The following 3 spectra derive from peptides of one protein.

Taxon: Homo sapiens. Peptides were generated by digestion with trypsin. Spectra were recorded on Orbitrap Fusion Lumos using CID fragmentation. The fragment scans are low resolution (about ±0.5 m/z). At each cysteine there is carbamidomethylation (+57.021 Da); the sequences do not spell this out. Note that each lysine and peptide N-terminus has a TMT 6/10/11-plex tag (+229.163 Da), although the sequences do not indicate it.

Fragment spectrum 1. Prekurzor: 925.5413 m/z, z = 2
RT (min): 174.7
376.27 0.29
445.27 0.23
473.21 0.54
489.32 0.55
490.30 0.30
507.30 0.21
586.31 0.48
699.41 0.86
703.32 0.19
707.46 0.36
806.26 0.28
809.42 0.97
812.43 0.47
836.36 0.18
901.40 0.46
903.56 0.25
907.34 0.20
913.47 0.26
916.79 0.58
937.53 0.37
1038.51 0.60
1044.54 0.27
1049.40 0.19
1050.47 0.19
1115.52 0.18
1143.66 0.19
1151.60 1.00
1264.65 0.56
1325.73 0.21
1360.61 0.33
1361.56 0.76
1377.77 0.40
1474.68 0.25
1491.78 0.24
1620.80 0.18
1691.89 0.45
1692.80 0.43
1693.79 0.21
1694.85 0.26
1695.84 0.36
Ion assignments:
376.27,y1 +K
507.30,y2 +M
707.46,y4 +SI
836.36,y5 +E
937.53,y6 +T
1038.51,y7 +T
1151.60,y8 +L
1264.65,y9 +I
1377.77,y10 +L
473.21,b2 +NE
586.31,b3 +L
699.41,b4 +I
812.43,b5 +L
913.47,b6 +T
1143.66,b8 +TE
1474.68,b11 +SIM
489.32,y2-H2O
1325.73,b10-H2O
445.27,a2
1115.52,a8
916.79,p-H2O^2
Sequence: NELILTTESIMK
Probability: 99%
Alternative assignments: none close

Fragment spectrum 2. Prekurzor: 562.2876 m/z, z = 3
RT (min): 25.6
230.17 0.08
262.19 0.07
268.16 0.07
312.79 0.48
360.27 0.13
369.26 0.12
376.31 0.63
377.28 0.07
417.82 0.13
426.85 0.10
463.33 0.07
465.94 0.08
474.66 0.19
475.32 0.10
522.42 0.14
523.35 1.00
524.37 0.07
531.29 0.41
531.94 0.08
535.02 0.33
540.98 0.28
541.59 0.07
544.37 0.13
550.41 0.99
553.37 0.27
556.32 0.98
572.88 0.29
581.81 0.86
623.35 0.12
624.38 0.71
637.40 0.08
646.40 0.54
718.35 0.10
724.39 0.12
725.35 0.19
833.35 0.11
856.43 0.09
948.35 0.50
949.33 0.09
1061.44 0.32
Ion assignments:
376.31,y1 +K
523.35,y2 +M[+15.9949]
262.19,y2^2
624.38,y3 +T
312.79,y3^2
369.26,y4^2 +L
426.85,y5^2 +D
475.32,b3 +SGT
718.35,b5 +NE
833.35,b6 +D
948.35,b7 +D
474.66,b7^2
1061.44,b8 +L
531.29,b8^2
581.81,b9^2 +T
465.94,b7-H2O^2
522.42,b8-H2O^2
572.88,b9-H2O^2
646.40,b10-H2O^2
556.32,p-H2O^3
377.28,y1 isotope
524.37,y2 isotope
949.33,b7 isotope
Sequence: SGTNEDDLTM[+15.9949]K
Probability: 99%
Alternative assignments: none close

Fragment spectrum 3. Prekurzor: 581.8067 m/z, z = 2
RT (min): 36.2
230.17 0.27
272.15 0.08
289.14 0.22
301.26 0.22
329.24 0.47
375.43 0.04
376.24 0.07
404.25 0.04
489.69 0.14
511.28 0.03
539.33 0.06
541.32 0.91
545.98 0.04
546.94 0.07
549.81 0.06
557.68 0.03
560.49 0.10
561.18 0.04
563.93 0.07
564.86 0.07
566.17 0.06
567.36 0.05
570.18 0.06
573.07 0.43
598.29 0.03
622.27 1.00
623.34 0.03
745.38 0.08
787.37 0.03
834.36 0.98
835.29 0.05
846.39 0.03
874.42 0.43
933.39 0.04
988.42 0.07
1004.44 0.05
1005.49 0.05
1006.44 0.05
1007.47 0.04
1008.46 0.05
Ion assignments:
289.14,y2 +NR
622.27,y5 +GFE
834.36,y7 +PD
329.24,b1 +V
541.32,b3 +PD
598.29,b4 +G
745.38,b5 +F
874.42,b6 +E
988.42,b7 +N
272.15,y2-NH3
301.26,a1
846.39,a6
573.07,p-H2O^2
623.34,y5 isotope
835.29,y7 isotope
Sequence: VPDGFENR
Probability: 99%
Alternative assignments: none close

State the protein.
DNA-directed RNA polymerase III subunit RPC1 (POLR3A, O14802).

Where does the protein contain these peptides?
SGTNEDDLTMK (272-282), VPDGFENR (809-816), NELILTTESIMK (943-954).

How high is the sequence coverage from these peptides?
The peptides include 31 of the 1390 residues of the protein (2%).